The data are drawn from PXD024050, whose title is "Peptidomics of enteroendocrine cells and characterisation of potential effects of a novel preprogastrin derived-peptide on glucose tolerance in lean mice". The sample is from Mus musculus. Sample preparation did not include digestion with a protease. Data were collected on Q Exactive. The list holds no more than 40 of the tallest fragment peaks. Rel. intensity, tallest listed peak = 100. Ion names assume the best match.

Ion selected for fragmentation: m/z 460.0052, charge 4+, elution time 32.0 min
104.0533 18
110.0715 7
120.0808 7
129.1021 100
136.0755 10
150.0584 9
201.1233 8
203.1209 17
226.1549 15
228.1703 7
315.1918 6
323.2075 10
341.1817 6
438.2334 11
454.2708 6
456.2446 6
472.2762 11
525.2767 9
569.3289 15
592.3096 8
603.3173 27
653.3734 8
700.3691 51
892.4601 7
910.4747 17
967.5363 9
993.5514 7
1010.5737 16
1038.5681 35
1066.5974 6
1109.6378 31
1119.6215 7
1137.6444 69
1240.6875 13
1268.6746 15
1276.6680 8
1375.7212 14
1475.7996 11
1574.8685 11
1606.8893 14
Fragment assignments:
b12	1137.6444
y6	700.3691
a12	1109.6378
y5	603.3173
Imm-M	104.0533
b12 2+	569.3289
PPKD internal	438.2334
b16	1574.8685
PPK internal	323.2075
y1	150.0584
b2	228.1703
b12-H2O	1119.6215
b11	1066.5974
PKD internal	341.1817
Proposed peptide: VKEQKGKGPGGAPPKDLM, 90%
Modifications: none
Calculated mass: 1835.9928 Da
Mass error: -0.6 ppm
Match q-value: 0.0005
From protein: Gastrokine-1 (Gkn1, Q9CR36)
Species: Mus musculus
Measured neutral mass: 1835.992 Da
Order taken from the database: V1-K2, E3-G11, P14-D16